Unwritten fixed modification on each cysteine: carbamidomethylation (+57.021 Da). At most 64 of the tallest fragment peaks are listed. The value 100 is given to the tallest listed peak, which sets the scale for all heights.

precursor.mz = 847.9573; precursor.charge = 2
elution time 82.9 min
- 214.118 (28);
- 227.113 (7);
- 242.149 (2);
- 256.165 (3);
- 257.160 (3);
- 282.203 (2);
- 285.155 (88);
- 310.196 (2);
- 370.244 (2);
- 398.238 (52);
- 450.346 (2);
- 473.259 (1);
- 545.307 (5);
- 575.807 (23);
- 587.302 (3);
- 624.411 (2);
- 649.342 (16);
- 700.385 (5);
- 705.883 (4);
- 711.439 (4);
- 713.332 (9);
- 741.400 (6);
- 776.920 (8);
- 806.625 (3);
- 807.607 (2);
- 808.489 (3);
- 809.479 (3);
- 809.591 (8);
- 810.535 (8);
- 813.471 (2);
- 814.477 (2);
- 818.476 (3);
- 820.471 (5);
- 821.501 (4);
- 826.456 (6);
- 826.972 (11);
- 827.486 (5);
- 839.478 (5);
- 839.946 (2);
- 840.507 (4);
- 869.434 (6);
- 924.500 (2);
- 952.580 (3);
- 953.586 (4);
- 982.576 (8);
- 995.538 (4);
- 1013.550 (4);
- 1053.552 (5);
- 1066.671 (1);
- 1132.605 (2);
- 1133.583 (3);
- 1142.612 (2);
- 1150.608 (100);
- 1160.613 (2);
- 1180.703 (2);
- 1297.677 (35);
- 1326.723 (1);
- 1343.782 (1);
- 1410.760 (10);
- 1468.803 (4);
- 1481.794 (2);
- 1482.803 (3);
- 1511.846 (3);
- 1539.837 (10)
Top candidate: [+43.0058]-VAALFPALRPGGFQAH (confidence 0.99)
Mods: carbamylation on the N-terminus | Calculated mass: 1693.9053 Da | Error: -3.1 ppm | Explained intensity: 77% | Bonds covered: 10 of 15 | Protein: Sequestosome-1 (SQSTM1, Q13501) | Protein positions: 51-66 | Taxon: Homo sapiens | Stretches of unproven order: A7-L8, P10-Q14
Peak assignments: y2 (227.113), y7 (713.332), y8 (869.434), y10 (1053.552), y11 (1150.608), y11++ (575.807), y12 (1297.677), y12++ (649.342), y13 (1410.760), y13++ (705.883), y14 (1481.794), y14++ (741.400), y15++ (776.920), b2 (214.118), b3 (285.155), b4 (398.238), b5 (545.307), b9 (982.576), b14 (1468.803), b15 (1539.837), y11-NH3 (1133.583), a3 (257.160), a4 (370.244), a15 (1511.846), internal AAL (256.165), y14 isotope (1482.803)

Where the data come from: The material is from Homo sapiens. Conditions of this sample: strain: BT-474; material: cultured breast cancer cells; extract: full proteome, hydrophilic strong anion exchange fractionation; fraction: 3. Fragmentation method: HCD.